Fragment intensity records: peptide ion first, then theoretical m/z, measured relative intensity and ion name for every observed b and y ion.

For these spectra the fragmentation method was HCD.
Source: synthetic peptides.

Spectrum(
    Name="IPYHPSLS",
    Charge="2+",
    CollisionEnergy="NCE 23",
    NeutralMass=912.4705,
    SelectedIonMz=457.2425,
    mz=[106.050, 110.071, 211.144, 219.134, 400.701, 403.219, 404.721, 511.266, 695.351, 703.341, 800.394, 808.435],
    abundance=[110, 40, 60, 110, 830, 230, 100, 130, 200, 140, 1000, 70],
    annotation=["y1", "imm H", "b2", "y2", "y7(2+)", "y4", "b7(2+)", "b4", "b6", "y6", "y7", "b7"]
)

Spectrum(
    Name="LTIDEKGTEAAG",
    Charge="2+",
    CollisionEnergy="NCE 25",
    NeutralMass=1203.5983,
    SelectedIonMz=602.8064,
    mz=[147.076, 215.139, 218.114, 443.250, 494.253, 495.741, 529.772, 546.264, 565.290, 572.293, 633.320, 762.363, 858.457, 877.390, 987.499, 990.474, 1058.536, 1091.521],
    abundance=[470, 1000, 150, 140, 270, 200, 790, 80, 570, 80, 80, 180, 90, 720, 240, 990, 560, 210],
    annotation=["y2", "b2", "y3", "b4", "b9(2+)", "y10(2+)", "b10(2+)", "y11(2+)", "b11(2+)", "b5", "y7", "y8", "b8", "y9", "b9", "y10", "b10", "y11"]
)

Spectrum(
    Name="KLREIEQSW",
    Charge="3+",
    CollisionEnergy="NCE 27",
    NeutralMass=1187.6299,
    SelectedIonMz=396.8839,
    mz=[205.097, 292.129, 320.711, 385.232, 398.287, 449.261, 492.777, 527.330, 640.414, 769.457, 897.515],
    abundance=[1000, 310, 60, 410, 40, 860, 870, 80, 110, 480, 140],
    annotation=["y1", "y2", "b5(2+)", "b6(2+)", "b3", "b7(2+)", "b8(2+)", "b4", "b5", "b6", "b7"]
)

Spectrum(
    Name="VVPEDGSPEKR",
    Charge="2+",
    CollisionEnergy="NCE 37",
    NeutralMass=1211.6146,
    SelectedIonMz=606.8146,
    mz=[175.119, 199.144, 303.214, 337.185, 394.698, 432.257, 459.220, 507.746, 529.309, 557.280, 616.341, 673.363, 788.390, 917.432, 1014.485],
    abundance=[200, 100, 300, 30, 60, 10, 90, 1000, 270, 20, 70, 510, 860, 580, 670],
    annotation=["y1", "b2", "y2", "y6(2+)", "y7(2+)", "y3", "y8(2+)", "y9(2+)", "y4", "y10(2+)", "y5", "y6", "y7", "y8", "y9"]
)

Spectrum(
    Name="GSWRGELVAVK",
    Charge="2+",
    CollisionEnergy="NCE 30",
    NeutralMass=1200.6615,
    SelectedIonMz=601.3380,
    mz=[147.113, 246.181, 317.218, 393.698, 416.287, 443.233, 478.751, 487.241, 529.371, 673.305, 715.435, 786.389, 885.458, 956.495, 1055.563],
    abundance=[530, 310, 220, 50, 40, 120, 160, 40, 30, 110, 60, 250, 420, 1000, 550],
    annotation=["y1", "y2", "y3", "b7(2+)", "y4", "b8(2+)", "b9(2+)", "b4", "y5", "b6", "y7", "b7", "b8", "b9", "b10"]
)

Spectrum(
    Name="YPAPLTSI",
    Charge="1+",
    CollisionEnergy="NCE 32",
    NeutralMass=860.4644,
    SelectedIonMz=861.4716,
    mz=[132.102, 219.134, 261.123, 320.182, 332.160, 429.213, 433.266, 530.318, 542.297, 601.356, 643.345, 698.408, 730.377],
    abundance=[10, 50, 290, 210, 200, 100, 40, 1000, 170, 90, 70, 130, 40],
    annotation=["y1", "y2", "b2", "y3", "b3", "b4", "y4", "y5", "b5", "y6", "b6", "y7", "b7"]
)

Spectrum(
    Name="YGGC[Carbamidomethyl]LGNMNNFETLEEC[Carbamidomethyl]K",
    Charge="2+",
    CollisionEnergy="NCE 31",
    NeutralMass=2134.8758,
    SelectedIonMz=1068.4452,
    mz=[147.113, 221.092, 278.114, 307.143, 436.186, 438.144, 551.228, 565.229, 608.250, 678.313, 722.293, 779.360, 853.333, 908.403, 967.376, 1055.471, 1081.419, 1169.514, 1228.487, 1283.557, 1414.598, 1528.641, 1585.662, 1698.746],
    abundance=[180, 230, 270, 1000, 420, 410, 120, 800, 150, 510, 90, 830, 90, 440, 50, 330, 50, 280, 40, 550, 300, 160, 510, 90],
    annotation=["y1", "b2", "b3", "y2", "y3", "b4", "b5", "y4", "b6", "y5", "b7", "y6", "b8", "y7", "b9", "y8", "b10", "y9", "b11", "y10", "y11", "y12", "y13", "y14"]
)

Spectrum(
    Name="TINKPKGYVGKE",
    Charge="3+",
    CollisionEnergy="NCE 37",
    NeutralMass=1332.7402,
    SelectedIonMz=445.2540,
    mz=[148.060, 215.139, 276.155, 329.182, 333.177, 390.716, 432.245, 439.243, 457.277, 503.290, 560.311, 595.309, 616.854, 652.330, 780.425, 877.478, 1005.573],
    abundance=[626, 374, 472, 44, 714, 55, 341, 209, 11, 143, 198, 66, 33, 319, 165, 1000, 33],
    annotation=["y1", "b2", "y2", "b3", "y3", "y7(2+)", "y4", "y8(2+)", "b4", "y9(2+)", "y10(2+)", "y5", "y11(2+)", "y6", "y7", "y8", "y9"]
)

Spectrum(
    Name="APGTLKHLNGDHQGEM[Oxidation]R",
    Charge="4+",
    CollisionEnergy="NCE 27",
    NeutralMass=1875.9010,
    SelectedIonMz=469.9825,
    mz=[169.097, 175.119, 226.119, 318.642, 322.154, 327.166, 387.172, 391.509, 414.551, 437.195, 451.197, 457.237, 473.196, 479.893, 508.218, 517.588, 519.259, 530.217, 551.271, 552.793, 568.345, 570.278, 586.759, 602.629, 621.323, 636.277, 655.289, 719.336, 775.878, 854.913],
    abundance=[130, 40, 20, 60, 60, 10, 70, 20, 40, 140, 20, 20, 40, 20, 180, 60, 20, 130, 50, 20, 20, 1000, 110, 490, 50, 60, 140, 40, 10, 10],
    annotation=["b2", "y1", "b3", "y5(2+)", "y2", "b4", "y6(2+)", "y10(3+)", "b12(3+)", "y11(3+)", "y3", "b13(3+)", "y8(2+)", "y12(3+)", "y4", "y13(3+)", "b15(3+)", "y9(2+)", "y14(3+)", "b11(2+)", "b6", "y15(3+)", "y10(2+)", "y16(3+)", "b12(2+)", "y5", "y11(2+)", "y12(2+)", "y13(2+)", "y15(2+)"]
)

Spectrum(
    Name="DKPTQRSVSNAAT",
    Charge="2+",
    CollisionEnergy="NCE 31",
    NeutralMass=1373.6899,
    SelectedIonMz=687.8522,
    mz=[120.066, 244.129, 456.749, 557.286, 566.291, 570.288, 592.805, 628.323, 630.339, 805.416, 912.490, 933.475, 1034.522, 1113.565, 1131.575, 1184.602],
    abundance=[70, 320, 50, 310, 350, 80, 580, 640, 210, 110, 110, 110, 70, 70, 1000, 90],
    annotation=["y1", "b2", "b8(2+)", "b10(2+)", "y11(2+)", "b5", "b11(2+)", "b12(2+)", "y12(2+)", "y8", "b8", "y9", "y10", "b10", "y11", "b11"]
)